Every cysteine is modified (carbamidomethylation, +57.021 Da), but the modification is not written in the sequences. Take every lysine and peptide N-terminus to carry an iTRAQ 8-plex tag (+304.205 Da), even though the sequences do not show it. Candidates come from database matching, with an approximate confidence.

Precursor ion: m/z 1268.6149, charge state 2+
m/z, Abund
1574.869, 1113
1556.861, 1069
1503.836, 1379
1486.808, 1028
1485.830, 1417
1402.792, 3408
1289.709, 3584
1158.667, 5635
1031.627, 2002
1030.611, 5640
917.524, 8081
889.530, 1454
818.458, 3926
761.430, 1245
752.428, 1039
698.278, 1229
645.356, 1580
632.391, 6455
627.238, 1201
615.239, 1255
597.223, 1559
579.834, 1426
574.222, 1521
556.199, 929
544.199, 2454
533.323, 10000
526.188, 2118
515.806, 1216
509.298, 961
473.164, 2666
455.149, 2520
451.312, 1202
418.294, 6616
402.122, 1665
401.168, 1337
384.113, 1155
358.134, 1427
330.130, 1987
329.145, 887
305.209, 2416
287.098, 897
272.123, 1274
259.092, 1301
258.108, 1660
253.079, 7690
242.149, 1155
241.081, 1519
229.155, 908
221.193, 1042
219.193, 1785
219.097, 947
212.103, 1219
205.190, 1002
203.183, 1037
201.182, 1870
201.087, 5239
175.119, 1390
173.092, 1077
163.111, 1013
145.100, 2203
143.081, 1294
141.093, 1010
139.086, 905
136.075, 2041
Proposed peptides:
1. IDVQ[+0.9840]GVIQMLTAGGGDDAAAEEA - high
Chemical formula: C99[13C]7H174N27[15N]O41S; Calculated mass: 2535.2317 Da; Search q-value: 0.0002; Protein match: Myosin regulatory light chain 2 (C7M84_013542, B7SNI3)
Peak labels: 219.097 y2+, 418.294 b1+, 533.323 b2+, 632.391 b3+, 761.430 b4+, 818.458 b5+, 917.524 b6+, 1030.611 b7+, 1158.667 b8+, 1289.709 b9+, 1402.792 b10+, 1503.836 b11+, 1574.869 b12+, 201.087 y2-H2O+, 330.130 y3-H2O+, 401.168 y4-H2O+, 1485.830 b11-H2O+, 1486.808 b11-NH3+, 1556.861 b12-H2O+, 889.530 a6+, 143.081 internal AA, 173.092 internal TA, 241.081 internal EE-H2O, 242.149 internal IQ, 258.108 internal DAA, 259.092 internal EE, 272.123 internal AAE, 287.098 internal GGGD, 329.145 internal DAAA

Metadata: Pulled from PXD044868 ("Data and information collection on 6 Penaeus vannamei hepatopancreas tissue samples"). Sampled organism(s): Penaeus vannamei. Sample conditions: material: hepatopancreas; treatment: white spot syndrome virus infection; time: 12 h post infection. Proteins were subjected to digestion with trypsin. Measured on Q Exactive HF.